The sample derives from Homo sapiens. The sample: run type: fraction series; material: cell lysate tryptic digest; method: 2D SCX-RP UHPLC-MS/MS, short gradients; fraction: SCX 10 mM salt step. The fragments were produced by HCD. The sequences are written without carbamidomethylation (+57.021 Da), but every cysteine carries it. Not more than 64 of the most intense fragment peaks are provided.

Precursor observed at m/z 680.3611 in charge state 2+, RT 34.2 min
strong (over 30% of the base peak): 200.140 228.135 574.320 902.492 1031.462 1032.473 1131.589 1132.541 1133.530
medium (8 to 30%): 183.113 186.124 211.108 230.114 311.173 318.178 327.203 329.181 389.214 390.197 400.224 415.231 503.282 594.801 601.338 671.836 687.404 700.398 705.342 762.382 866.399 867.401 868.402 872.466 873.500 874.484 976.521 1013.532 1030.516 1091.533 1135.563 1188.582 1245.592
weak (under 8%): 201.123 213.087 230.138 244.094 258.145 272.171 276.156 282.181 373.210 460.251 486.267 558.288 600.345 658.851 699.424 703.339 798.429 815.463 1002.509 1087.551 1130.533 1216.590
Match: NLTQSQIALNEK selected as M+1 (65%) / NLTQ[Deamidated]SQIALNEK (25%)
Observed mass: 1358.708 Da (M+1 peak)
Annotated peaks (top candidate):
200.140,a2
211.108,b2-NH3
228.135,b2
258.145,y2-H2O
276.156,y2
311.173,b3-H2O
329.181,b3
390.197,y3
503.282,y4
574.320,y5
687.404,y6
798.429,y7-NH3
815.463,y7
902.492,y8
1013.532,y9-NH3
1131.589,y10